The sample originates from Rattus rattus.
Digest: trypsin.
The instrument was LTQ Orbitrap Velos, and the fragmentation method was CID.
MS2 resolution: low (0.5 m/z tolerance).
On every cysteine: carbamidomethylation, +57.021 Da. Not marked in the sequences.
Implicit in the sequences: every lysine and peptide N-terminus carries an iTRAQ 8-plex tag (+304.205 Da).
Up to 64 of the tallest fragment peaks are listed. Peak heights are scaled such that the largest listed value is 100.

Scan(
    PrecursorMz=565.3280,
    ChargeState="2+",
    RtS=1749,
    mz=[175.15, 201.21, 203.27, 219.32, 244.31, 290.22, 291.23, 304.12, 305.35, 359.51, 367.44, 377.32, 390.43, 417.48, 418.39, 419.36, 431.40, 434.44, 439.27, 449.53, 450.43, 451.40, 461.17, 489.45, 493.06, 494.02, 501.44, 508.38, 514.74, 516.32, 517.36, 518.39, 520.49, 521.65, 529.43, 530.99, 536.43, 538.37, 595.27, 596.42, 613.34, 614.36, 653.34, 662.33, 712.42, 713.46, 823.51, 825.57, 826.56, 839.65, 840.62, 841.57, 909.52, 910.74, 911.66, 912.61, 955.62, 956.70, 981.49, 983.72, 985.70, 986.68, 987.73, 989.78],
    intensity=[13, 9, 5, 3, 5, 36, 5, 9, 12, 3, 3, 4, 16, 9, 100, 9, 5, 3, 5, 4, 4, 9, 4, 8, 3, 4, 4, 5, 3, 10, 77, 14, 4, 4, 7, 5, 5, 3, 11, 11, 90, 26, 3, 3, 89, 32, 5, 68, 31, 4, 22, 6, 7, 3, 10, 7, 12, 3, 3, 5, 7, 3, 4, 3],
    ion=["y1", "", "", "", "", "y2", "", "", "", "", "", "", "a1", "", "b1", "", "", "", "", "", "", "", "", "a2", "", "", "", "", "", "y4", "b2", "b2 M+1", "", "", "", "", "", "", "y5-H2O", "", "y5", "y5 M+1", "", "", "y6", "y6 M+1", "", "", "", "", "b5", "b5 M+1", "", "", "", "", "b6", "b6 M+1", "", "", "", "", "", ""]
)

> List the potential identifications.
1. IVPPEDR (99%)